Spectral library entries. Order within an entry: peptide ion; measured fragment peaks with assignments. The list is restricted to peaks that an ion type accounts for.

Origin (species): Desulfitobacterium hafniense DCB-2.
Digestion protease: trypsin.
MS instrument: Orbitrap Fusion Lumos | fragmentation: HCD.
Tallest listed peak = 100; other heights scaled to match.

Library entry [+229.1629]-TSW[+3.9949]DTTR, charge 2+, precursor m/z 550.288
112.09;6.7 <R-NH3 immonium>
157.11;2.6 <y1-H2O>
158.09;25.1 <y1-NH3>
175.11;4.7 <int(TT-CO)>
175.12;66.0 <y1>
185.09;3.5 <int(TT-H2O)>
203.10;6.4 <int(TT)>
230.17;43.3 <whole tag>
259.14;16.4 <y2-NH3>
276.17;11.0 <y2>
278.12;7.0 <int(SW[+3.9949])>
303.23;10.7 <a1>
331.22;15.0 <b1>
359.21;4.2 <y3-H2O>
360.19;5.8 <y3-NH3>
375.13;4.0 <int(SW[+3.9949]D-H2O)>
377.22;83.0 <y3>
390.26;4.1 <a2>
393.14;3.0 <int(SW[+3.9949]D)>
418.25;14.0 <b2>
475.22;2.8 <y4-NH3>
492.25;5.9 <y4>
541.28;11.4 <precursor-H2O++>
590.32;3.4 <b3-H2O>
608.33;11.6 <b3>
665.29;9.9 <y5-NH3>
682.32;4.9 <y5>
705.35;5.3 <b4-H2O>
723.36;100.0 <b4>
769.35;11.9 <y6>
796.41;5.0 <a5>
806.39;7.7 <b5-H2O>
824.41;12.0 <b5>
Estimated confidence: very likely, 90%

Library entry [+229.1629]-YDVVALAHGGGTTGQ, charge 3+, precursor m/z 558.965
101.07;7.9 <Q immonium>
110.07;87.1 <H immonium>
136.08;13.4 <Y immonium>
141.07;3.7 <int(GT-H2O)>
147.08;58.9 <y1>
159.08;7.1 <int(GT)>
181.11;6.0 <int(AH-CO)>
185.13;2.9 <int(AL)>
186.09;5.8 <y2-H2O>
187.07;50.9 <y2-NH3>
195.09;12.8 <int(HG)>
204.10;31.8 <y2>
209.11;10.5 <int(AH)>
230.17;38.0 <whole tag>
252.11;5.9 <int(HGG)>
266.13;6.2 <int(AHG)>
309.13;6.9 <int(HGGG)>
393.24;4.9 <b1>
508.27;66.9 <b2>
549.82;8.5 <b8++>
550.32;9.5 <b8++ 13C>
578.33;14.2 <b9++>
578.83;14.6 <b9++ 13C>
579.34;7.2 <a3>
606.84;15.3 <b10++>
607.34;79.8 <b3>
635.35;12.8 <b11++>
676.87;14.9 <b12-H2O++>
677.37;20.7 <b12-H2O++ 13C>
678.41;5.7 <a4>
685.87;5.0 <b12++>
706.40;59.6 <b4>
749.45;6.4 <a5>
777.44;100.0 <b5>
862.53;6.0 <a6>
890.53;66.0 <b6>
961.56;87.1 <b7>
Estimated confidence: near certain, 99%

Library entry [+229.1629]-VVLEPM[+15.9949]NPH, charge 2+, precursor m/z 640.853
110.07;67.3 <H immonium>
156.08;46.7 <y1>
230.17;36.2 <whole tag>
235.12;41.6 <y2-H2O>
245.10;7.3 <int(PM[+15.9949])>
253.13;42.7 <y2>
301.25;14.4 <a1>
329.24;28.9 <b1>
350.15;2.0 <y3-NH3>
359.14;7.8 <int(PM[+15.9949]N)>
367.18;1.7 <y3>
400.32;7.3 <a2>
428.31;40.6 <b2>
513.40;4.4 <a3>
541.40;41.7 <b3>
547.27;5.1 <y5-CH4SO>
608.85;3.3 <precursor-CH4SO++>
611.27;3.2 <y5>
670.44;100.0 <b4>
767.49;11.0 <b5>
850.53;10.7 <b6-CH4SO>
914.53;3.3 <b6>
964.57;12.6 <b7-CH4SO>
1000.58;1.8 <a7>
1028.57;4.2 <b7>
Estimated confidence: near certain, 99%

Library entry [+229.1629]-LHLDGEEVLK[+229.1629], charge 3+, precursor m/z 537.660
102.06;10.6 <E immonium>
110.07;12.4 <H immonium>
159.08;1.8 <int(GE-CO)>
187.07;6.6 <int(GE)>
201.12;4.3 <int(LD-CO)>
229.12;3.8 <int(LD)>
230.17;27.2 <whole tag>
240.66;12.2 <b2++>
251.15;3.0 <int(HL)>
259.09;4.5 <int(EE)>
286.14;3.3 <int(LDG)>
297.20;5.7 <b3++>
315.26;6.7 <a1>
316.12;3.9 <int(GEE)>
343.26;28.8 <b1>
354.72;45.6 <b4++>
376.28;89.2 <y1>
383.23;30.6 <b5++>
438.75;5.6 <b6-H2O++>
439.25;5.8 <b6-H2O++ 13C>
447.75;33.4 <b6++>
452.32;12.2 <a2>
480.32;78.8 <b2>
489.36;100.0 <y2>
503.27;4.2 <b7-H2O++>
503.77;4.4 <b7-H2O++ 13C>
512.27;22.0 <b7++>
512.77;24.0 <b7++ 13C>
561.81;3.4 <b8++>
565.41;3.7 <a3>
588.43;31.9 <y3>
593.40;11.3 <b3>
699.47;4.1 <y4-H2O>
708.43;23.8 <b4>
717.48;21.0 <y4>
765.45;9.8 <b5>
866.50;9.4 <a6>
894.50;16.4 <b6>
903.54;5.5 <y6>
1018.57;5.2 <y7>
1023.54;15.3 <b7>
Estimated confidence: near certain, 99%